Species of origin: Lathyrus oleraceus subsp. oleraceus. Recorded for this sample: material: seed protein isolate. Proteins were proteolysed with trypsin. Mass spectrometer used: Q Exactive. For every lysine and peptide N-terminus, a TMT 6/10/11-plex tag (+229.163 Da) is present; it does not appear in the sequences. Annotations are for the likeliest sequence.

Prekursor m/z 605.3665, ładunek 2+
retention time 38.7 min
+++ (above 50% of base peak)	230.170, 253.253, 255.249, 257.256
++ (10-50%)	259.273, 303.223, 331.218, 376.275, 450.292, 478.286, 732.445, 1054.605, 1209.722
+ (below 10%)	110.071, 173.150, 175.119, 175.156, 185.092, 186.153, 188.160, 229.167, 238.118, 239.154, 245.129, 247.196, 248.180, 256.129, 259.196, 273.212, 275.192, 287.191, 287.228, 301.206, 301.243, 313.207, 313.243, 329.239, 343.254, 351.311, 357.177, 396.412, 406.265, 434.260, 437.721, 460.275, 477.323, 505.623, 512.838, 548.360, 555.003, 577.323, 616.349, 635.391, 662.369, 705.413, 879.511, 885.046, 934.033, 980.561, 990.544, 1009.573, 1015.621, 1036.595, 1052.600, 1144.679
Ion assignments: [(376.28, "y1 +K"), (477.32, "y2 +T"), (548.36, "y3 +A"), (635.39, "y4 +S"), (732.45, "y5 +P"), (879.51, "y6 +F"), (331.22, "b1 +T"), (478.29, "b2 +F"), (662.37, "b4 +PS"), (460.28, "b2-H2O"), (303.22, "a1"), (450.29, "a2"), (1209.72, "parent"), (238.12, "PSA-H2O internal"), (256.13, "PSA internal"), (357.18, "PSAT internal"), (230.17, "tag ion")]
Leading candidate: TFPSATK (prob. 99%)
Modified residues: only the fixed ones
Matched intensity: 37%
Cleavages seen: 6 of 6
Protein's organism: Pisum sativum
Precursor neutral mass: 1208.718 Da
Stretches of unproven order: none